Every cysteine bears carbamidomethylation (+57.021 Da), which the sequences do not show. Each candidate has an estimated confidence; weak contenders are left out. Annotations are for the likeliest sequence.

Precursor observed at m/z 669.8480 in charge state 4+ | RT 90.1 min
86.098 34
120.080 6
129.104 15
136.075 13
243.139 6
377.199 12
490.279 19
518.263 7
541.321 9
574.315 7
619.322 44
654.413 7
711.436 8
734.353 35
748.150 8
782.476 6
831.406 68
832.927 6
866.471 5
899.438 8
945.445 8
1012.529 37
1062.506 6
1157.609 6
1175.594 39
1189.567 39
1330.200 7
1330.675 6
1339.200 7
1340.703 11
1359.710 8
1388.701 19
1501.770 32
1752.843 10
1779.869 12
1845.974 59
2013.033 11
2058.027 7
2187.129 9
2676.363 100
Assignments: 86.10 [imm. L/I], 120.08 [imm. F], 136.08 [imm. Y], 377.20 [y3], 490.28 [y4], 619.32 [y5], 654.41 [b6], 711.44 [b7], 734.35 [y6], 782.48 [b8], 831.41 [y7], 832.93 [y14 2+], 866.47 [b16 2+], 945.45 [y8], 1012.53 [b10], 1175.59 [b11], 1189.57 [y10], 1359.71 [b13], 1388.70 [y12], 1501.77 [y13], 1779.87 [y15], 1845.97 [b17], 2058.03 [b19], 2676.36 [parent]
Rank 1: IKGLELGADDYLAKPFNPDELMAR (prob. 98%)
Theoretical neutral mass: 2675.3629 Da
Stretches of unproven order: I1-L6, P15-F16, M22-R24

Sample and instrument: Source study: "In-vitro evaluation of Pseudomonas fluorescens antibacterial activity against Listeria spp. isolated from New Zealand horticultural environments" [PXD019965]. Source organism: Pseudomonas fluorescens. Conditions of this sample: material: cells; medium: BHI broth; time: 24 h growth; extract: whole-cell lysate, tryptic digest. Enzyme: trypsin. Measured on TripleTOF 6600.